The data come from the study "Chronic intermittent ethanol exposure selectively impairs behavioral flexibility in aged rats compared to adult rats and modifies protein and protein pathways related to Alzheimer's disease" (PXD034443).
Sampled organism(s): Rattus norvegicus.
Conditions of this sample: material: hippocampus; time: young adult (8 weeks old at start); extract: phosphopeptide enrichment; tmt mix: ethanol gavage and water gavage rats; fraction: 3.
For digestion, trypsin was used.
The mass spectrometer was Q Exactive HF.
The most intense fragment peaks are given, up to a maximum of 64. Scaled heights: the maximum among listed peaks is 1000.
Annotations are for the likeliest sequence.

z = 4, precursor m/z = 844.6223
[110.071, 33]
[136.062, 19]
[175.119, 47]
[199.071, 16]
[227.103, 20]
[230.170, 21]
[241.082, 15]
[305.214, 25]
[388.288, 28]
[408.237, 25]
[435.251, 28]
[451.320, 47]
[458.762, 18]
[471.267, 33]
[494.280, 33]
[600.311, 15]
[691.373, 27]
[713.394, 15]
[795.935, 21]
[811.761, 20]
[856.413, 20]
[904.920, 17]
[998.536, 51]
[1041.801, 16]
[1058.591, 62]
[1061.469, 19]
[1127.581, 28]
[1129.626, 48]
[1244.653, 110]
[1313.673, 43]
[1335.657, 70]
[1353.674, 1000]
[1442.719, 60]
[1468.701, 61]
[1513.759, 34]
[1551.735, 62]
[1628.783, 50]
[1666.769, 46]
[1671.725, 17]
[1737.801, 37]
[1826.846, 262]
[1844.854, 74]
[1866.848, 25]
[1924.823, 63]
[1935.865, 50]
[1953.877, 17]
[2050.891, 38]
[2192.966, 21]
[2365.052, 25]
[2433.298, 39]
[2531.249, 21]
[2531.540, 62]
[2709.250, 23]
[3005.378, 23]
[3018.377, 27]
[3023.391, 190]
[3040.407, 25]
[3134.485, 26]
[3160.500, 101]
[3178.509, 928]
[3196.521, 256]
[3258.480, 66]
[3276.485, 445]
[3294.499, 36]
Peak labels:
| m/z | ion |
|---|---|
| 175.119 | y1+ |
| 471.267 | y5+ |
| 600.311 | y6+ |
| 713.394 | y7+ |
| 435.251 | y8++ |
| 998.536 | y9+ |
| 1127.581 | y10+ |
| 1353.674 | y12+ |
| 1468.701 | y13+ |
| 408.237 | b5++ |
| 458.762 | b6++ |
| 494.280 | b7++ |
| 1058.591 | b8+ |
| 1129.626 | b9+ |
| 1244.653 | b10+ |
| 1335.657 | y12-H2O+ |
| 1551.735 | y14-H3PO4+ |
| 1666.769 | y15-H3PO4+ |
| 1737.801 | y16-H3PO4+ |
| 1866.848 | y17-H3PO4+ |
| 1313.673 | b11-H3PO4+ |
| 1442.719 | b12-H3PO4+ |
| 1513.759 | b13-H3PO4+ |
| 1628.783 | b14-H3PO4+ |
| 1924.823 | b16-H3PO4+ |
| 305.214 | tag ion |
Peptide candidates: {"(+304.21)-RGPAETAAADS(+79.97)EADT(+79.97)DPEEERIEAGPAR": "99%"}
Mods: a TMTpro tag on the N-terminus, phosphorylation on S11 and phosphorylation on T15
Bond coverage: 15 of 27
Neutral mass: 3374.460 Da
Stretches of unproven order: R1-E5, S11-T15, P17-E18, A24-A27